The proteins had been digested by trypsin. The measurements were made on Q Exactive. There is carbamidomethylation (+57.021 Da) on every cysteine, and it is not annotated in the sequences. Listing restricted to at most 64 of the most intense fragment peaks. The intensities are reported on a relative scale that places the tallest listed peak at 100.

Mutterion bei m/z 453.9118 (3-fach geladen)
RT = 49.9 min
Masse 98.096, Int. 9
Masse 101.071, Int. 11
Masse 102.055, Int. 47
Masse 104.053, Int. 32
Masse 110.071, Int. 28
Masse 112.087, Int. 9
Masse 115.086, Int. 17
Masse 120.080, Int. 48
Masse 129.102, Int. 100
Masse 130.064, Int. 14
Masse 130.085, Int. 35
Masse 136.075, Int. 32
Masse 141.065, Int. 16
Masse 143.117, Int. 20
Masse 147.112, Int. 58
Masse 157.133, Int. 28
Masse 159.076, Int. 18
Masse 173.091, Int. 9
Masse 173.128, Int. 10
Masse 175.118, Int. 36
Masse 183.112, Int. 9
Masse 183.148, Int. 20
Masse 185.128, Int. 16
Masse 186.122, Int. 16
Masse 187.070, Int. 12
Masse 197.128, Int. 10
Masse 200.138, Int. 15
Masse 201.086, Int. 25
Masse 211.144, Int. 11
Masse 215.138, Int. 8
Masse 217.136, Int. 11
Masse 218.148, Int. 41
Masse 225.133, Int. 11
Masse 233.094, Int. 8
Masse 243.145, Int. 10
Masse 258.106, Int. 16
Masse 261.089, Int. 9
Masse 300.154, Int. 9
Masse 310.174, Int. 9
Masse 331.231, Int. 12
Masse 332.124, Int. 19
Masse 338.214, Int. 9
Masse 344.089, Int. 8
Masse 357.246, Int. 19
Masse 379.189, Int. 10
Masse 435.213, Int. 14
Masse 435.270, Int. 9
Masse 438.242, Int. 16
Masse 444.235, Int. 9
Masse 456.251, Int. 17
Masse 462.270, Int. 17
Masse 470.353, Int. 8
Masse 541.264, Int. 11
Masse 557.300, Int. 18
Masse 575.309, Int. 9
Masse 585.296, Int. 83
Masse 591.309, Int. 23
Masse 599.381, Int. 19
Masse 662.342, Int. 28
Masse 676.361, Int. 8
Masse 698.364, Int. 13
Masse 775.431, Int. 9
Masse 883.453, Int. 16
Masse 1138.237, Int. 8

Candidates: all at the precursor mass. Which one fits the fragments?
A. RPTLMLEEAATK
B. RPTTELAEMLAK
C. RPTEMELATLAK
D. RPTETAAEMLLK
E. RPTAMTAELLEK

(B)

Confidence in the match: very high
Peak annotations: y1 at 147.112 | y2 at 218.148 | y3 at 331.231 | y4 at 462.270 | y5 at 591.309 | y6 at 662.342 | y7 at 775.431 | b4 at 456.251 | b5 at 585.296 | y1-H2O at 129.102 | y1-NH3 at 130.085 | y2-H2O at 200.138 | b4-H2O at 438.242 | a5 at 557.300 | int PTT at 300.154 | int AEM at 332.124 | imm(E) at 102.055 | imm(M) at 104.053 | imm(R-NH3) at 112.087